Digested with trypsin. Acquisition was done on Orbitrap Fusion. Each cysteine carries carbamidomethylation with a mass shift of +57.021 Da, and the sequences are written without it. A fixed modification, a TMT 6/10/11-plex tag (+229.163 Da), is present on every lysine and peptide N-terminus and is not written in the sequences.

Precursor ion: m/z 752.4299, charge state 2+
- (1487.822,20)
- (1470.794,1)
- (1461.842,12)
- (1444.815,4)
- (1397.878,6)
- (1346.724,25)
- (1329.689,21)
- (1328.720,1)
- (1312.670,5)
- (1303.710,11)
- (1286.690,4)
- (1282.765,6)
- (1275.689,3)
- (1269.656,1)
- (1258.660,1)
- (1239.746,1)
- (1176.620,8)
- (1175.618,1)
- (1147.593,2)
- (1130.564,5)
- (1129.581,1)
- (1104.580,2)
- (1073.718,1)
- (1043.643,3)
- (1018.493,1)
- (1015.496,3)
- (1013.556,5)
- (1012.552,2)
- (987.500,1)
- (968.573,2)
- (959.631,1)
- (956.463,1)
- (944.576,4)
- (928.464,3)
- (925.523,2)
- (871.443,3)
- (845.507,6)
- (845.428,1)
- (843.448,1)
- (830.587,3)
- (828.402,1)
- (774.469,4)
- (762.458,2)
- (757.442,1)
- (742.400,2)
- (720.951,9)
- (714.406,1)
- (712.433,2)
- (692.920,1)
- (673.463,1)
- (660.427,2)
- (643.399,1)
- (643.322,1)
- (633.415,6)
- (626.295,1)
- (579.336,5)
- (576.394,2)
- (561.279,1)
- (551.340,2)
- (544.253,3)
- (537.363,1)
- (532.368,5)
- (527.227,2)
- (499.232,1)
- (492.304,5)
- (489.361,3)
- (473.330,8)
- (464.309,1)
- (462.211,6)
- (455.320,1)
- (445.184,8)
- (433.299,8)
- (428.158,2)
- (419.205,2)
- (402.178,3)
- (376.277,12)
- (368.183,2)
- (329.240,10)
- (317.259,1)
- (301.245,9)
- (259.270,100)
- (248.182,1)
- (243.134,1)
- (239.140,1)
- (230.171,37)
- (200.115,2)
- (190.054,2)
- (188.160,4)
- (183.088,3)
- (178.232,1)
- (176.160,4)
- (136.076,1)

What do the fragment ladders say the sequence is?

The 2+ precursor ion, m/z 752.4299, has neutral mass 1502.845 Da.

y ladder as read from the C-terminus, with water plus a proton (19.018) as the base:
y1 376.277: +357.259 = K(+229.16)
y2 489.361: +113.084 = L/I
y3 576.394: +87.033 = S
y4 633.415: +57.021 = G
y5 762.458: +129.043 = E
y6 925.523: +163.065 = Y
y7 1012.552: +87.029 = S
y8 1175.618: +163.066 = Y
What is left from the last y ion to MH+: 328.23 = V with the terminal +229.16

The b series is read from the N-terminus and starts from a proton (1.007):
b1 329.240: +328.233 = V with the terminal +229.16
b2 492.304: +163.064 = Y
b3 579.336: +87.032 = S
b4 742.400: +163.064 = Y
b5 871.443: +129.043 = E
b6 928.464: +57.021 = G
b7 1015.496: +87.032 = S
Gap from the last b ion to MH+ - H2O: 470.35 = a gap consistent with K(+229.16) + L/I

The sequence assigned to this spectrum is VYSYEGSLK, and its computed mass is 1502.839 Da. The mass differences alone cannot distinguish L from I.

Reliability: near certain
Fragment matches: 230.171 = cleaved tag; 376.277 = y1; 329.240 = b1; 301.245 = a1; 633.415 = y4; 492.304 = b2; 579.336 = b3; 871.443 = b5; 928.464 = b6; 1015.496 = b7; 489.361 = y2; 762.458 = y5; 925.523 = y6; 742.400 = b4; 551.340 = a3; 1012.552 = y7; 576.394 = y3; 1175.618 = y8; 464.309 = a2; 714.406 = a4; 987.500 = a7; 136.076 = immonium Y; 843.448 = a5